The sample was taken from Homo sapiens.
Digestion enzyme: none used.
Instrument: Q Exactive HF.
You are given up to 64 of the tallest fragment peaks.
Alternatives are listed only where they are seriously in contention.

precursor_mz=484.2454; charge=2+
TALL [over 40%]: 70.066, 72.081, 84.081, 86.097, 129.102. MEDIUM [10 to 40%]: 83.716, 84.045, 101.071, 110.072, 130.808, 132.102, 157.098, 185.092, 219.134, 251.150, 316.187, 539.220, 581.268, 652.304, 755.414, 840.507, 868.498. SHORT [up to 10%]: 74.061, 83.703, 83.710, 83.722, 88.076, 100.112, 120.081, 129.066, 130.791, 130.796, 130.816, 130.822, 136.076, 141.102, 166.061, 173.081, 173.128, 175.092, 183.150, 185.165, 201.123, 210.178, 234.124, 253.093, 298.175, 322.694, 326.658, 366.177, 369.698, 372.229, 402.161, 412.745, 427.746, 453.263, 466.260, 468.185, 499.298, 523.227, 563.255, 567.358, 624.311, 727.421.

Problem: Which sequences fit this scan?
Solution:
  IHDSQAPSL [near certain, 99%]

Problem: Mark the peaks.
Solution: 132.102 (y1); 219.134 (y2); 316.187 (y3); 251.150 (b2); 366.177 (b3); 581.268 (b5); 652.304 (b6); 326.658 (b6 2+); 201.123 (y2-H2O); 298.175 (y3-H2O); 563.255 (b5-H2O); 624.311 (a6); 157.098 (internal-PS-CO); 185.092 (internal-PS); 253.093 (internal-HD); 402.161 (internal-DSQA); 468.185 (internal-HDSQ); 70.066 (imm. P); 84.045 (imm. Q-NH3); 86.097 (imm. L/I); 101.071 (imm. Q); 110.072 (imm. H)

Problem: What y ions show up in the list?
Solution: y1, y2 and y3.

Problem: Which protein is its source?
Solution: Two pore channel protein 1 (TPCN1, Q9ULQ1), residues 44 to 52.